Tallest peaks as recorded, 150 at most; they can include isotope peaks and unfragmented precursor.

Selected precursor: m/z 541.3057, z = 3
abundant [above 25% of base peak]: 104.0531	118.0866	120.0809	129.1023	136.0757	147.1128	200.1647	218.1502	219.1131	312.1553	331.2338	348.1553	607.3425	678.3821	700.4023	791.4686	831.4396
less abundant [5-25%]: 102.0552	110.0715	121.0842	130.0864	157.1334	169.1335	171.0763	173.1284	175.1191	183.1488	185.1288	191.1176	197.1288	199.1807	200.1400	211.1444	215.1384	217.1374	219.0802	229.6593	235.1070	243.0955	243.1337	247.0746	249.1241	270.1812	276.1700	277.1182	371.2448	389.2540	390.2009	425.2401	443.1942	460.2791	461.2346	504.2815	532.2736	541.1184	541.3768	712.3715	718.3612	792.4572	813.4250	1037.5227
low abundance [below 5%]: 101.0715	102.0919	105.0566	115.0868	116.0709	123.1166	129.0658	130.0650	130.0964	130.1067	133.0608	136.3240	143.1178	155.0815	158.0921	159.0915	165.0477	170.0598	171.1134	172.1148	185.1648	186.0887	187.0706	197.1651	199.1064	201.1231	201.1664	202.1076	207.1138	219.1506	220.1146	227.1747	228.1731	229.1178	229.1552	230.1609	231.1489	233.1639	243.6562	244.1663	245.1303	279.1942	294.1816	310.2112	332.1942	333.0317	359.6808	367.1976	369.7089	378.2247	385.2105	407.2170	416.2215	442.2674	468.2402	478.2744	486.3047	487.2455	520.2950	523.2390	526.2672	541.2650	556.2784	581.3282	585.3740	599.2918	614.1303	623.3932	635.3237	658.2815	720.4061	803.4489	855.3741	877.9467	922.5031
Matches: {"FKLPVDMLAFELAK": 0.99}
Chemical formula: C78H124N16O19S | Monoisotopic mass: 1620.8949 Da | Precursor mass error: +0.2 ppm | Cleavages seen: 12 of 13 | Protein: Nebulin isoform X1 (neb, A0AC58GGB3) | Species: Danio rerio | Precursor neutral mass: 1620.895 Da | Order not fixed by the main ion series: F1-K2
Fragment ions: 102.0552 = E immonium | 104.0531 = M immonium | 105.0566 = M immonium M+1 | 120.0809 = F immonium | 121.0842 = F immonium M+1 | 129.1023 = y1-H2O | 130.0864 = y1-NH3 | 147.1128 = y1 | 157.1334 = int(LA-CO) | 169.1335 = int(PV-CO) | 183.1488 = int(LP-CO) | 185.1288 = int(LA) | 191.1176 = int(AF-CO) | 197.1288 = int(PV) | 200.1400 = y2-H2O | 201.1231 = y2-NH3 | 211.1444 = int(LP) | 215.1384 = int(EL-CO) | 217.1374 = int(ML-CO) | 218.1502 = y2 | 219.0802 = int(DM-CO) | 219.1131 = int(AF) | 220.1146 = int(AF) M+1 | 243.1337 = int(EL) | 243.6562 = b4^2+ | 245.1303 = int(ML) | 247.0746 = int(DM) | 249.1241 = int(FE-CO) | 276.1700 = b2 | 277.1182 = int(FE) | 310.2112 = int(LPV) | 312.1553 = int(PVD) | 331.2338 = y3 | 332.1942 = int(LAF) | 348.1553 = int(AFE) | 371.2448 = b3-H2O | 389.2540 = b3 | 390.2009 = int(FEL) | 407.2170 = b7-H2O^2+ | 416.2215 = b7^2+ | 425.2401 = int(LPVD) | 442.2674 = y4-H2O | 443.1942 = int(PVDM) | 460.2791 = y4 | 486.3047 = b4 | 556.2784 = int(PVDML) | 585.3740 = b5 | 607.3425 = y5 | 678.3821 = y6 | 700.4023 = b6 | 791.4686 = y7 | 803.4489 = a7 | 813.4250 = b7-H2O | 831.4396 = b7 | 922.5031 = y8 | 1037.5227 = y9

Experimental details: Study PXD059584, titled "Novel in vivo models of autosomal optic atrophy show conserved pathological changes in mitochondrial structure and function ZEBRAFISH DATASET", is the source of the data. Organism: Danio rerio. Conditions of this sample: material: larval heads. Proteins were subjected to digestion with trypsin. Instrument = Q Exactive. The software merged each recognised isotope cluster into one peak at charge 1.